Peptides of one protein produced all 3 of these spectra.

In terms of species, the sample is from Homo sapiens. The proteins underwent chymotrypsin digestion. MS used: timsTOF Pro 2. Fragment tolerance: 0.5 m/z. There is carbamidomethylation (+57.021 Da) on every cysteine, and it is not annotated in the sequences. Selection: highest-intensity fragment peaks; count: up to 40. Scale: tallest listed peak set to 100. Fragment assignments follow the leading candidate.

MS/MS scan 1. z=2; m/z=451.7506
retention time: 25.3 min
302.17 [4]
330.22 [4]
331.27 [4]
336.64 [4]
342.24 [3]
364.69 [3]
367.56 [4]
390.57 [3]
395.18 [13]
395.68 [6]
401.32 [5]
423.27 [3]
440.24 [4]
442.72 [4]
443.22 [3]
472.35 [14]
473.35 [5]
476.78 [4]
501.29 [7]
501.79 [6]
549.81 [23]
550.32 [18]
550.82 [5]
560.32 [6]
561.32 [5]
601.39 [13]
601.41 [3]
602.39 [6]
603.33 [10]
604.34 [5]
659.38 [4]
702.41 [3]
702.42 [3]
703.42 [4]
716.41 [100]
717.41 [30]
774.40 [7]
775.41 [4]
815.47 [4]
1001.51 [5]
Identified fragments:
  716.41 y6
  717.41 y6 isotope
  472.35 y4
  601.39 y5
  401.32 y3
  473.35 y4 isotope
  302.17 b3
  442.72 parent-H2O++
  815.47 y7
Proposed sequence: SVDEALRL
P(correct): 99%

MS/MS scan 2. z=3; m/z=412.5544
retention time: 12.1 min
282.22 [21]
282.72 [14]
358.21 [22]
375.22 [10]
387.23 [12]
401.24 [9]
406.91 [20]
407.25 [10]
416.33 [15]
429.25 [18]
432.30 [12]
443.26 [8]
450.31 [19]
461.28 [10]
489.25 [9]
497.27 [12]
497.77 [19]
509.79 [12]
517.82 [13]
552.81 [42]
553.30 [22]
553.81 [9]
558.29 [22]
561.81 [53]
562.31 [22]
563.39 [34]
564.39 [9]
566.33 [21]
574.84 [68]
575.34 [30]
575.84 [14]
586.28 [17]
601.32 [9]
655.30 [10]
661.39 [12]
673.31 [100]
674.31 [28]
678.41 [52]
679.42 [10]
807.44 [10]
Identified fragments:
  673.31 b6
  574.84 y9++
  678.41 y5
  552.81 b9++
  563.39 y4
  674.31 b6 isotope
  558.29 b5
  358.21 b3
  282.22 y4++
  406.91 parent-H2O+++
  429.25 b4
  416.33 y3
  517.82 y8++
  661.39 y5-NH3
  807.44 y6
  655.30 b6-H2O
  679.42 y5 isotope
  564.39 y4 isotope
  401.24 a4
Proposed sequence: SNRAEDFRKL
P(correct): 99%

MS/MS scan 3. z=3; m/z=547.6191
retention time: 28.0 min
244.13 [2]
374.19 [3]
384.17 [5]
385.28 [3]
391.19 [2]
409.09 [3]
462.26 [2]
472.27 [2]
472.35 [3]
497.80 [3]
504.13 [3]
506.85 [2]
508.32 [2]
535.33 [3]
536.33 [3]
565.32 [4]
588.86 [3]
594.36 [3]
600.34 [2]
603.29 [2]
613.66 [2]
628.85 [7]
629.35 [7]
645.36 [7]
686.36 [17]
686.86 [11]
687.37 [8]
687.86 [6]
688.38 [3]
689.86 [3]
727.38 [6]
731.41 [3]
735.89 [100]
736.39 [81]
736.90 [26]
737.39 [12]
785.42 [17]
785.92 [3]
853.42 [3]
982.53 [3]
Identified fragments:
  735.89 y13++
  686.36 y12++
  785.42 y14++
  628.85 y11++
  384.17 y3
  853.42 y7
  600.34 y10++
Proposed sequence: AVVDGAFKEVKLSDY
P(correct): 99%

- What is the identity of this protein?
  Peroxiredoxin-2 (PRDX2, P32119).

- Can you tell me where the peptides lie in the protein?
  AVVDGAFKEVKLSDY (19-33), SNRAEDFRKL (59-68), SVDEALRL (151-158).

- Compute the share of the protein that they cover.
  Of the 198 residues in the protein, the peptides cover 33, or 17%.